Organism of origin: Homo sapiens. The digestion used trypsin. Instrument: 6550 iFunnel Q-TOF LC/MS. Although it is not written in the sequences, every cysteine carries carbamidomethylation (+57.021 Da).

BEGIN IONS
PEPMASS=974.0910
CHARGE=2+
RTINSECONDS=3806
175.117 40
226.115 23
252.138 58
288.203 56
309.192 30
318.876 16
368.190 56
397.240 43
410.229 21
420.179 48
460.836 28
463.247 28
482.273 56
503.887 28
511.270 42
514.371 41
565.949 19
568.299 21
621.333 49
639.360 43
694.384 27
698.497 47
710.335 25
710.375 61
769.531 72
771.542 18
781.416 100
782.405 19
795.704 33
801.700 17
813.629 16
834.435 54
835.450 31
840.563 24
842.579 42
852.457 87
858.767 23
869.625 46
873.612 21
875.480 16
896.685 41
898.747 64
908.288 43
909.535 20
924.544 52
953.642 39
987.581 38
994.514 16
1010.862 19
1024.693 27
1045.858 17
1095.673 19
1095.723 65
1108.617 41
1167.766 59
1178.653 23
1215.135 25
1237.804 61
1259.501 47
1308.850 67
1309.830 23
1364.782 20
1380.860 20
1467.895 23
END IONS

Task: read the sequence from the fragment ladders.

Taking the precursor at m/z 974.0910 with its charge of 2+, we get a neutral mass of 1946.167 Da.

y series, C-terminal end first, starting from the mass of water plus a proton (19.018):
y1 175.117: +156.099 = R
y2 288.203: +113.086 = L/I
y4 514.371: +226.168 = a mass that would fit L/I + L/I
y6 698.497: +184.126 = tentatively A + L/I, order unknown
y7 769.531: +71.034 = A
y8 840.563: +71.032 = A
y9 953.642: +113.079 = L/I
y10 1024.693: +71.051 = A
y11 1095.723: +71.030 = A
y13 1237.804: +142.081 = a mass that would fit A + A
y14 1308.850: +71.046 = A
The gap from the last y ion to the whole peptide (MH+) is 638.32, which corresponds to a gap, not read here

b ladder, read from the N-terminal end, beginning with a proton (1.007):
b 226.115: +225.108 = tentatively P + Q, order unknown
b 368.190: +142.075 = a mass that would fit A + A
b 568.299: +200.109 = tentatively L/I + S, or T + V, order unknown
b 710.375: +142.076 = a mass that would fit A + A
b 781.416: +71.041 = A
b 852.457: +71.041 = A
b 994.514: +142.057 = a mass that would fit A + A
b 1178.653: +184.139 = tentatively A + L/I, order unknown

Joining the ladders at b 568.299 and y 1308.850: 71.03 = A

Sequence with mass gaps: {225.108}{142.075}{200.109}AAAAAALAA{184.126}{226.168}LR. Mass does not tell L from I, so L stands for either.

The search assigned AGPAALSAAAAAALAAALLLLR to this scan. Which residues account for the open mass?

AGP weighs 225.111, for the gap of 225.108.
AA weighs 142.074, for the gap of 142.075.
LS weighs 200.116, for the gap of 200.109.
AL weighs 184.121, for the gap of 184.126.
LL weighs 226.168, for the gap of 226.168.
Whole peptide: calculated 1946.168 Da, measured 1946.167.

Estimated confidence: near certain
Assigned peaks:
175.117 → y1
226.115 → b3
288.203 → y2
368.190 → b5
514.371 → y4
568.299 → b7
621.333 → b8-H2O
698.497 → y6
710.375 → b9
769.531 → y7
781.416 → b10
834.435 → b11-H2O
840.563 → y8
852.457 → b11
953.642 → y9
994.514 → b13
1024.693 → y10
1095.723 → y11
1178.653 → b15
1237.804 → y13
1308.850 → y14